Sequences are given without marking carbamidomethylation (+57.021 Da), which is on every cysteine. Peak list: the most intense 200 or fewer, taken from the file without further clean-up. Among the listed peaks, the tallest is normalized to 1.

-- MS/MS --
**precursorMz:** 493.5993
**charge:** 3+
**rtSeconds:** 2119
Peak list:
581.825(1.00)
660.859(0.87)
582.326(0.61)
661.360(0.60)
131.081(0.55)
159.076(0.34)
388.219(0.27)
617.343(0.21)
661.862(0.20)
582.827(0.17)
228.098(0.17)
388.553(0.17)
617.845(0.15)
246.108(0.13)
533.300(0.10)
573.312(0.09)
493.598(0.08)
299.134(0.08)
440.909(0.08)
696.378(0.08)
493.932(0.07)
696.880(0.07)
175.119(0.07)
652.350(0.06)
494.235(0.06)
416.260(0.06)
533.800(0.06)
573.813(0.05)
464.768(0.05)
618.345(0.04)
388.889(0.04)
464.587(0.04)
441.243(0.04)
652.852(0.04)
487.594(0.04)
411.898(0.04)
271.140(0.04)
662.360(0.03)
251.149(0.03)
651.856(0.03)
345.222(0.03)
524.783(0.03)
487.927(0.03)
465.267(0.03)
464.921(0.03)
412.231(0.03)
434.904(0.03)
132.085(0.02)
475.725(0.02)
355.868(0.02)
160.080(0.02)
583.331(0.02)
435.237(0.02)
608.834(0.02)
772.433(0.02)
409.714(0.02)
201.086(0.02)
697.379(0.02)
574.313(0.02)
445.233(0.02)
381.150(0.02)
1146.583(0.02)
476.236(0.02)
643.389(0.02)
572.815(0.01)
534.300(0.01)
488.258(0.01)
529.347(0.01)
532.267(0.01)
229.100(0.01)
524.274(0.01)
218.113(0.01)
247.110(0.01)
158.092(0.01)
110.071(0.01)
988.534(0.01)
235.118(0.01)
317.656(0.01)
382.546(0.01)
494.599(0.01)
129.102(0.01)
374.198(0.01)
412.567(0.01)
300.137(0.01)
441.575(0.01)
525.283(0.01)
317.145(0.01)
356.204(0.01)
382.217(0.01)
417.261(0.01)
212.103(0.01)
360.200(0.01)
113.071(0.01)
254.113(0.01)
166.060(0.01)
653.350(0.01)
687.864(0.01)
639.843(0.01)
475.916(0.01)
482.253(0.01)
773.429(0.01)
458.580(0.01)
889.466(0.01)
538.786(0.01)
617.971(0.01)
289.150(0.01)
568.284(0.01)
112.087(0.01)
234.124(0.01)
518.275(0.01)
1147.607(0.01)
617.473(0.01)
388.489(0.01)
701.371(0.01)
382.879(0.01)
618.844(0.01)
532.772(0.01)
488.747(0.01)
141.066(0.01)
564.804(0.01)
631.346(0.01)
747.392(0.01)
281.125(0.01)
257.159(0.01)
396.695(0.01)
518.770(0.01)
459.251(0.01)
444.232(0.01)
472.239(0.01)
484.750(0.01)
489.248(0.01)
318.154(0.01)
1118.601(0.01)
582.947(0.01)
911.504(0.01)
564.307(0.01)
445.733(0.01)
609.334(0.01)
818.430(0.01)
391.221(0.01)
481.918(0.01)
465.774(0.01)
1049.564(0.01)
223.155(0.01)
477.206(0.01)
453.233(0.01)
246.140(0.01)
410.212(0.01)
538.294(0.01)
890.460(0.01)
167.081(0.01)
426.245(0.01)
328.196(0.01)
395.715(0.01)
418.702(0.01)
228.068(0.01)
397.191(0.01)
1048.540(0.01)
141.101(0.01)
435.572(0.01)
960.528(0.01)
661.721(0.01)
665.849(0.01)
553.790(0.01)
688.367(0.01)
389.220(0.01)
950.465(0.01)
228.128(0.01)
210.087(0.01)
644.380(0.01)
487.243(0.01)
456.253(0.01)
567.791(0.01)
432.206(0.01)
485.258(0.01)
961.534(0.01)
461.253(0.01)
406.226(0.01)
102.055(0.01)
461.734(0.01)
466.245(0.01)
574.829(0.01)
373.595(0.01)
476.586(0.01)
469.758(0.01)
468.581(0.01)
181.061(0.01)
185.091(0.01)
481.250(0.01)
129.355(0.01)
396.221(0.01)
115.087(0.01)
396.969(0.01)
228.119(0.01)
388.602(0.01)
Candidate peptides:
1. SASAPHRENLAAVR (0.99)
Modifications: none; Intensity explained: 83%; Bond coverage: 12 of 13
Annotation:
m/z 581.825: y10++
m/z 660.859: y12++
m/z 582.326: y10++ isotope
m/z 661.360: y12++ isotope
m/z 131.081: a2
m/z 159.076: b2
m/z 617.343: y11++
m/z 661.862: y12++ 2nd isotope
m/z 582.827: y10++ 2nd isotope
m/z 228.098: b3-H2O
m/z 617.845: y11++ isotope
m/z 246.108: b3
m/z 533.300: y9++
m/z 573.312: y10-NH3++
m/z 493.598: prec+++
m/z 299.134: b4-H2O
m/z 440.909: y12+++
m/z 696.378: y13++
m/z 493.932: prec+++ isotope
m/z 696.880: y13++ isotope
m/z 175.119: y1
m/z 652.350: y12-NH3++
m/z 416.260: y4
m/z 533.800: y9++ isotope
m/z 573.813: y10-NH3++ isotope
m/z 464.768: y8++
m/z 618.345: y11++ 2nd isotope
m/z 464.587: y13+++
m/z 441.243: y12+++ isotope
m/z 652.852: y12-NH3++ isotope
m/z 487.594: prec-H2O+++
m/z 411.898: y11+++
m/z 662.360: y12++ 3rd isotope
m/z 651.856: y12-H2O++
m/z 345.222: y3
m/z 524.783: y9-NH3++
m/z 487.927: prec-H2O+++ isotope
m/z 465.267: y8++ isotope
m/z 464.921: y13+++ isotope
m/z 412.231: y11+++ isotope
m/z 132.085: a2 isotope
m/z 475.725: b9++
m/z 160.080: b2 isotope
m/z 583.331: y10++ 3rd isotope
m/z 608.834: y11-NH3++
m/z 772.433: y7
m/z 697.379: y13++ 2nd isotope
m/z 574.313: y10-NH3++ 2nd isotope
m/z 643.389: y6
m/z 572.815: y10-H2O++
m/z 534.300: y9++ 2nd isotope
m/z 488.258: prec-H2O+++ 2nd isotope
m/z 529.347: y5
m/z 532.267: b10++
m/z 229.100: b3-H2O isotope
m/z 218.113: a3
m/z 247.110: b3 isotope
m/z 158.092: y1-NH3
m/z 110.071: imm. H
m/z 235.118: int PH
m/z 412.567: y11+++ 2nd isotope
m/z 300.137: b4-H2O isotope
m/z 441.575: y12+++ 2nd isotope
m/z 525.283: y9-NH3++ isotope
m/z 317.145: b4
m/z 417.261: y4 isotope
m/z 653.350: y12-NH3++ 2nd isotope
m/z 687.864: y13-NH3++
m/z 289.150: a4
m/z 112.087: imm. R-NH3
m/z 618.844: y11++ 3rd isotope
m/z 532.772: b10++ isotope
m/z 141.066: b2-H2O
m/z 747.392: int PHRENL
m/z 257.159: y2-NH3
m/z 911.504: y8-NH3
m/z 609.334: y11-NH3++ isotope
m/z 391.221: int PHR
m/z 328.196: y3-NH3
m/z 418.702: b8++
m/z 688.367: y13-NH3++ isotope
m/z 456.253: y8-NH3++
m/z 567.791: b11++
m/z 102.055: imm. E

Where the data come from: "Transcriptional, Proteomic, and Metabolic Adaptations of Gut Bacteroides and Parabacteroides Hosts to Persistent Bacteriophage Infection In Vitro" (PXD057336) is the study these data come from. Proteins were digested with trypsin. Instrument and fragmentation method: Orbitrap Exploris 480, HCD.